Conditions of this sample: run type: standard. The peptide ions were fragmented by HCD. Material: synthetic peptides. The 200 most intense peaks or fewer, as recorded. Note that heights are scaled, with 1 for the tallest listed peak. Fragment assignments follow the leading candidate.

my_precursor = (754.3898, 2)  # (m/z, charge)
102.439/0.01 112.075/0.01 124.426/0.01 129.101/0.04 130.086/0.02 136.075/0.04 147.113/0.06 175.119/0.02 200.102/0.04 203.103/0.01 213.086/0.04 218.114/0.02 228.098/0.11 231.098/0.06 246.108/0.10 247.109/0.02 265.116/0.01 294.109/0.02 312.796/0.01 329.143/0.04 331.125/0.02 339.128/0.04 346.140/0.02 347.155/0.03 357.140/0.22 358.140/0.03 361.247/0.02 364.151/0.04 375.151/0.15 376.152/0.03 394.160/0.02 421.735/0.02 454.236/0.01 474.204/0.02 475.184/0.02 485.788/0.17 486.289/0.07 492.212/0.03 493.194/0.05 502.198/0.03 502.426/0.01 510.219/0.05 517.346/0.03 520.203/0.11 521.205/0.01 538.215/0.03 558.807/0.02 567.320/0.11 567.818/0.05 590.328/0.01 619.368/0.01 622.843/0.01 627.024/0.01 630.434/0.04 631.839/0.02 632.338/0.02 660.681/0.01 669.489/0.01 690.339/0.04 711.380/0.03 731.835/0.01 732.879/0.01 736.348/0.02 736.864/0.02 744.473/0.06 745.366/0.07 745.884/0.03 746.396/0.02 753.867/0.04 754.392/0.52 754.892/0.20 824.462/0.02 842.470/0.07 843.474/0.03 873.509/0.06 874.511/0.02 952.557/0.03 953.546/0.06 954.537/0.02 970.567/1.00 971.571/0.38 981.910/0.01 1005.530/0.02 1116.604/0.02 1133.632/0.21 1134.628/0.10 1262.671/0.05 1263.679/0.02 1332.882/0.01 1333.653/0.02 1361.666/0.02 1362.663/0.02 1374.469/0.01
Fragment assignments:
147.113: y1+
361.247: y3+
517.346: y4+
630.434: y5+
744.473: y6+
873.509: y7+
970.567: y8+
485.788: y8++
1133.632: y9+
567.320: y9++
1262.671: y10+
631.839: y10++
246.108: b3+
375.151: b4+
538.215: b5+
1361.666: b12+
129.101: y1-H2O+
130.086: y1-NH3+
952.557: y8-H2O+
953.546: y8-NH3+
1116.604: y9-NH3+
558.807: y9-NH3++
622.843: y10-H2O++
228.098: b3-H2O+
357.140: b4-H2O+
520.203: b5-H2O+
218.114: a3+
347.155: a4+
510.219: a5+
745.884: p-NH3++
754.392: p++
203.103: int. TE-CO
213.086: int. TE-H2O
231.098: int. TE
376.152: int. TEY-H2O
394.160: int. TEY
711.380: int. PENLRT
136.075: imm. Y
247.109: b3+ 13C
358.140: b4-H2O+ 13C
486.289: y8++ 13C
521.205: b5-H2O+ 13C
567.818: y9++ 13C
632.338: y10++ 13C
754.892: p++ 13C
874.511: y7+ 13C
971.571: y8+ 13C
1134.628: y9+ 13C
1263.679: y10+ 13C
1362.663: b12+ 13C
Assignment: SGTEYPENLRTLK
Chance of being right: 99%
Alternative assignments: -
PTMs: none | Formula: C65H106N18O23 | Calculated monoisotopic mass: 1506.7678 Da | Precursor mass error: -1.8 ppm | Explained intensity: 82% | Observed mass: 1506.765 Da